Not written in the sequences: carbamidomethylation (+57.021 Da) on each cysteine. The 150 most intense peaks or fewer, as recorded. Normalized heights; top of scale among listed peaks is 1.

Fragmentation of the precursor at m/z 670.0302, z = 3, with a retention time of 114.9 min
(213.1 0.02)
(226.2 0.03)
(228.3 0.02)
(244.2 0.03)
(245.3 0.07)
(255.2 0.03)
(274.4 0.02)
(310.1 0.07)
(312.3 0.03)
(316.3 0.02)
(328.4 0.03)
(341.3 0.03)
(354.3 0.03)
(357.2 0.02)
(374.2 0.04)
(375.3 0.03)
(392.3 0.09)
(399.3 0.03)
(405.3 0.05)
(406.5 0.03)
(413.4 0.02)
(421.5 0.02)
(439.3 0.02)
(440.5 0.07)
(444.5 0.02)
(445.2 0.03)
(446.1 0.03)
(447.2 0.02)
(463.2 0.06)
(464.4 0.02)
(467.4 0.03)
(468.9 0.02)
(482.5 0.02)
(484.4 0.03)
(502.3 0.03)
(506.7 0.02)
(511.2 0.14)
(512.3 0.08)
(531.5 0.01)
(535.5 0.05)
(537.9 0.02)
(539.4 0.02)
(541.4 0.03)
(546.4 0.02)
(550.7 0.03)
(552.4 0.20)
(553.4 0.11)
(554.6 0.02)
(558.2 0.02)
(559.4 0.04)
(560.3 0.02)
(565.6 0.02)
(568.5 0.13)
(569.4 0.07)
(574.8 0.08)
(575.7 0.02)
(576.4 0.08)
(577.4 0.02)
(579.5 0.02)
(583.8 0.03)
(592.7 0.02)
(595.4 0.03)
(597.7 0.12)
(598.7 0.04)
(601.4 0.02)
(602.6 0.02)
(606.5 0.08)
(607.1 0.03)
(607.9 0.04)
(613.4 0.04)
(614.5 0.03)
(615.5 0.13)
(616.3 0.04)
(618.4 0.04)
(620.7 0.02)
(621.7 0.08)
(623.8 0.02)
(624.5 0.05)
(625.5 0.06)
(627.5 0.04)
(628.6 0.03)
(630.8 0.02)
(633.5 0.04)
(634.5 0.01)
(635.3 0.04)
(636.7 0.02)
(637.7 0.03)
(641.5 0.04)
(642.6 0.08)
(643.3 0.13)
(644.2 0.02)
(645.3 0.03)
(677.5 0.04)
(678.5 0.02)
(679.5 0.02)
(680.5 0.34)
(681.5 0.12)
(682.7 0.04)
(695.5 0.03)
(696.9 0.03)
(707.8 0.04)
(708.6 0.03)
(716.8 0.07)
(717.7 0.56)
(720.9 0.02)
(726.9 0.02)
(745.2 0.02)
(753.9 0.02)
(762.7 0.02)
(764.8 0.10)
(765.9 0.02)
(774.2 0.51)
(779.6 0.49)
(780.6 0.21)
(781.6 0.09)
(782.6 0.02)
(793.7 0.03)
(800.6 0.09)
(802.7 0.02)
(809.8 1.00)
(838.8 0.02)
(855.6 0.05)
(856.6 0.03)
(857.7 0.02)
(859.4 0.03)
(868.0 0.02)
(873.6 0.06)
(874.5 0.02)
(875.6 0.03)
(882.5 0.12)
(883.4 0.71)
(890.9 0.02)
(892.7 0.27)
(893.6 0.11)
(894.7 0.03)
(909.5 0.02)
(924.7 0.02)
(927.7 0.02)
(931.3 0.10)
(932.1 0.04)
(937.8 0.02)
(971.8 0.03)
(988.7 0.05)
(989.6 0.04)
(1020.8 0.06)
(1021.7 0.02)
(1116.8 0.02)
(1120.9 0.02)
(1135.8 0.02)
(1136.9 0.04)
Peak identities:
y3	405.3
y4	552.4
y5	680.5
y6	779.6
y7	892.7
y8	1020.8
y8 2+	511.2
y9 2+	568.5
y15 2+	882.5
y16 2+	931.3
b2	245.3
b3	392.3
b4	463.2
b5	576.4
b6	677.5
b11 2+	615.5
y13-H2O 2+	764.8
b4 M+1	464.4
b5 M+1	577.4
b6 M+1	678.5
y5 M+1	681.5
y6 M+1	780.6
y7 M+1	893.6
y8 M+1	1021.7
Best match: M(ox)PFALTPVDKLVQFMVR (confidence 0.99)
Molecular formula: C93H150N22O23S2
Monoisotopic mass: 2007.0686 Da
Explained intensity: 30%
Cleavages seen: 13 of 16
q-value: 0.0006
Measured neutral mass: 2007.069 Da
Stretches of unproven order: P7-V8, M15-R17

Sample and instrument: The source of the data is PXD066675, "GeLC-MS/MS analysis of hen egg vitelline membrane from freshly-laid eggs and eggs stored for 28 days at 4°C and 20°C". Source species: Gallus gallus. The study asks how the proteome of the hen egg vitelline membrane changes during 28 days of egg storage at 4 °C and at 20 °C. Membranes from freshly laid eggs and from stored eggs were pooled (six pools of four eggs per condition) and analysed by label-free GeLC-MS/MS in technical triplicate. Recorded for this sample: strain: Lohmann Tradition laying hens; material: egg vitelline membrane; time: 28 days storage; treatment: storage at 4 °C. Digest: trypsin. Acquired on LTQ Orbitrap Velos. Fragments were measured at unit resolution, so match them within 0.5 m/z.